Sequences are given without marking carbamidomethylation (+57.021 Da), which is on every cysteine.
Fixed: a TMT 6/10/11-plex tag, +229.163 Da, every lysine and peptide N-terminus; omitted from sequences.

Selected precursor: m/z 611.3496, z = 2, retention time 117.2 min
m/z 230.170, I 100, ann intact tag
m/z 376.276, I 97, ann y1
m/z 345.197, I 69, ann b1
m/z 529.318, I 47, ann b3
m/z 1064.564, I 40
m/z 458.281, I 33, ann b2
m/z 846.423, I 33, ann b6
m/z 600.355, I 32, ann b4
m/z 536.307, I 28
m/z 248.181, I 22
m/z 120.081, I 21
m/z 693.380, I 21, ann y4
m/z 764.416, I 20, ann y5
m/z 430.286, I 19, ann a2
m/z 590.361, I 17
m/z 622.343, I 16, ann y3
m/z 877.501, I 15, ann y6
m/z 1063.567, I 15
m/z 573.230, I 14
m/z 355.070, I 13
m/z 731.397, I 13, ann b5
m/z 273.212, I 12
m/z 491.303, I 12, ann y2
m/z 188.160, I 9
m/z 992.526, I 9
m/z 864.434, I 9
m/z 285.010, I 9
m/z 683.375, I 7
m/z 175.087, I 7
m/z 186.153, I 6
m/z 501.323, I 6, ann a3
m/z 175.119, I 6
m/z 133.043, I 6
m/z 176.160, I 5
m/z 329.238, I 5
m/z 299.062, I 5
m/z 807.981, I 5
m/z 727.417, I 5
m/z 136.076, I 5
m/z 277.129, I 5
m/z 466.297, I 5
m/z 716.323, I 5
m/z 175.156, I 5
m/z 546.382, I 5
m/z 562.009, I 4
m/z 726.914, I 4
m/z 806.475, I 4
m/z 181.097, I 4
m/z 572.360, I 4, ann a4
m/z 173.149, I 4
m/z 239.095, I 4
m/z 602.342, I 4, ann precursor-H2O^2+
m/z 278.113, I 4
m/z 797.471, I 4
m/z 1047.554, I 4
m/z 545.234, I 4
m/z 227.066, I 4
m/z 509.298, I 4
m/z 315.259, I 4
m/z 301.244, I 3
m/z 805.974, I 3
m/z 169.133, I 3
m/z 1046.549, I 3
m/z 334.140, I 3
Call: DLAAMDK
Assignment confidence: 99%
Precursor error: +0.5 ppm
Intensity explained: 59%
Cleavages seen: 6 of 6
Source protein: Dysferlin (DYSF, O75923)
Protein positions: 1163-1169
Observed mass: 1220.685 Da

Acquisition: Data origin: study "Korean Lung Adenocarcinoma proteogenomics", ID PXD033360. The material is from Homo sapiens. Recorded for this sample: material: lung tissue; clinical group: never-smoker lung adenocarcinoma without EGFR or ALK alteration; extract: tryptic peptides, high-pH reversed-phase fraction, global proteome; fraction: 10. The digesting enzyme was trypsin. How were the spectra acquired? On Q Exactive, using HCD.